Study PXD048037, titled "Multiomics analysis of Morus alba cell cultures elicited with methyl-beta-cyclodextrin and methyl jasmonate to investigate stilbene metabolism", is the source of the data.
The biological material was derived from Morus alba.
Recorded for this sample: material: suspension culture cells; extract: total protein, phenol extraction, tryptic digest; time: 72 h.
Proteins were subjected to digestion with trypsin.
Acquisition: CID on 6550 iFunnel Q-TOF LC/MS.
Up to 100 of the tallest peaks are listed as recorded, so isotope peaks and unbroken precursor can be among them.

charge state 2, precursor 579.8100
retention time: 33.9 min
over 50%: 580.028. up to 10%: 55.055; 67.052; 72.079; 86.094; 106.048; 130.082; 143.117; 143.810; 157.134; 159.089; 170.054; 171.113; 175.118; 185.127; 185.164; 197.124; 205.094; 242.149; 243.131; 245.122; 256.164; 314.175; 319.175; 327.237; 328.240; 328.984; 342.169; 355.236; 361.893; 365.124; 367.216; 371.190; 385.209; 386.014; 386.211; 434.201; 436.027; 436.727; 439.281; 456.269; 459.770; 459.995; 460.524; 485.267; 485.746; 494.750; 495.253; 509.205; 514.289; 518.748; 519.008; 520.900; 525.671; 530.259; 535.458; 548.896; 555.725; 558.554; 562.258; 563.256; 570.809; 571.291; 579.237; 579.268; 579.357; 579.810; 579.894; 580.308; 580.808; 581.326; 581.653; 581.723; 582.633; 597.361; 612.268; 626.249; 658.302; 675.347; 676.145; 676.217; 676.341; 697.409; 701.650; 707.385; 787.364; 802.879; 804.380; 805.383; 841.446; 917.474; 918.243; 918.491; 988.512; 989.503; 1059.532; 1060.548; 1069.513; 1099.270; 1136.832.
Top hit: VAAIELQDGSR
Estimated confidence: confident, 99%
Alternatives: none found
Elemental formula: C48H83N15O18
Theoretical neutral mass: 1157.6041 Da
Error: +1.2 ppm
Explained intensity: 32%
Protein match: monodehydroascorbate reductase (NADH) (L484_024220, W9QH91)
Residues: 286-296
Neutral mass: 1157.605 Da
Peak assignments: immonium V at 72.079; immonium L/I at 86.094; a2 at 143.117; int(AI-CO) at 157.134; b2 at 171.113; y1 at 175.118; int(AI) at 185.127; b3 at 242.149; y2-NH3 at 245.122; int(AAI) at 256.164; y3 at 319.175; a4 at 327.237; b4 at 355.236; int(ELQ) at 371.190; int(AAIE) at 385.209; y4 at 434.201; y9-H2O^2 at 485.746; y9^2 at 494.750; y5 at 562.258; prec-H2O^2 at 570.809; prec-NH3^2 at 571.291; prec^2 at 579.810; prec^2+i at 580.308; prec^2+2i at 580.808; b6 at 597.361; y6 at 675.347; y7-NH3 at 787.364; y7 at 804.380; y7+i at 805.383; y8 at 917.474; y9 at 988.512; y10 at 1059.532